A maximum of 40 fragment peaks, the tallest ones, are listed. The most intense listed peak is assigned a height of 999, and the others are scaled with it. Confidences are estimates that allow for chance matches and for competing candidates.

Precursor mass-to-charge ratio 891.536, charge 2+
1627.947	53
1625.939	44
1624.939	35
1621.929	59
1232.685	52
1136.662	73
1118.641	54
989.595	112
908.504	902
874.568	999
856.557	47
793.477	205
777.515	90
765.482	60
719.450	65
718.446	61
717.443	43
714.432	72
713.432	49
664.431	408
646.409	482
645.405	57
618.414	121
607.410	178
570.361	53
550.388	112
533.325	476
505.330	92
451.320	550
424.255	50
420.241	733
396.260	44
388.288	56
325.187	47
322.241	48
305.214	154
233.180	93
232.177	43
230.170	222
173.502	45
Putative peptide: (tmtpro)-DLLFDPLGGVK(tmtpro)
Match confidence: 99%
Calculated mass: 1781.0584 Da
Share of listed intensity explained: 83%
Backbone bonds with an ion: 10 of 10
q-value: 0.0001
Protein match: Zinc finger CCCH-type containing 7B (Zc3h7b, A0ABK0L6W0)
Residues: 534-544
Order not shown by the fragments: none
Ion assignments:
874.568 → y6
908.504 → b5
420.241 → b1
451.320 → y1
646.409 → b3
533.325 → b2
664.431 → y4
793.477 → b4
607.410 → y3
305.214 → intact tag
618.414 → a3
989.595 → y7
550.388 → y2
505.330 → a2
777.515 → y5
1136.662 → y8
765.482 → a4
1118.641 → b7
1232.685 → b9
424.255 → internal PLGGV
325.187 → internal PLGG

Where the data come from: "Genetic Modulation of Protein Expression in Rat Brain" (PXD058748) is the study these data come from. Organism of origin: Rattus norvegicus. The sample: material: whole brain. Digestion of the proteins employed trypsin. Run on Orbitrap Fusion, fragmented with HCD.